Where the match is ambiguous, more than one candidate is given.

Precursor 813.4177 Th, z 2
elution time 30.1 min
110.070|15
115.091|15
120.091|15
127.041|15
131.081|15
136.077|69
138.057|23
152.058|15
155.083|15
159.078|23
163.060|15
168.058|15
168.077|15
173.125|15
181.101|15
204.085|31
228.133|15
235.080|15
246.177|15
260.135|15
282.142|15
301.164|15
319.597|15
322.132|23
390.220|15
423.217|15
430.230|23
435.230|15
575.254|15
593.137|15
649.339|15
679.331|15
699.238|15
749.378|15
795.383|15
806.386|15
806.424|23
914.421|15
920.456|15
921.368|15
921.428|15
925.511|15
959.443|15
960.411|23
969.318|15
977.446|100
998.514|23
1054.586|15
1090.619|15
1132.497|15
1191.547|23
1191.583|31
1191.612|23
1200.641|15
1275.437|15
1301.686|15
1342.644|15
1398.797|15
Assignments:
- y2 +VK, 246.177
- y8, 749.378
- y9 +G, 806.386
- y10 +N, 920.456
- y11 +G, 977.446
- y13 +TL, 1191.583
- b2 +TG, 159.078
- b3 +Y, 322.132
- b4 +L, 435.230
- b6 +TL, 649.339
- y4-NH3, 430.230
- y11-H2O, 959.443
- a2, 131.081
- imm. Y, 136.077
Proposed sequence: TGYLTLGNGGSASNSVK
ID confidence: strong, 90%
PTMs: none | Elemental formula: C68H112N20O26 | Monoisotopic mass: 1624.8057 Da | Share of listed intensity explained: 35% | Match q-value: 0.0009 | Precursor neutral mass: 1624.821 Da | Order not shown by the fragments: T1-G2, T5-L6, G10-S15, V16-K17

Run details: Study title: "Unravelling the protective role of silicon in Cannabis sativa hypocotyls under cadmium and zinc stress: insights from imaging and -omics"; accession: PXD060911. Sample from Cannabis sativa. Sample details: material: hypocotyl; treatment: cadmium + silicon. The protease used was trypsin. How were the spectra acquired? On TripleTOF 6600, using CID.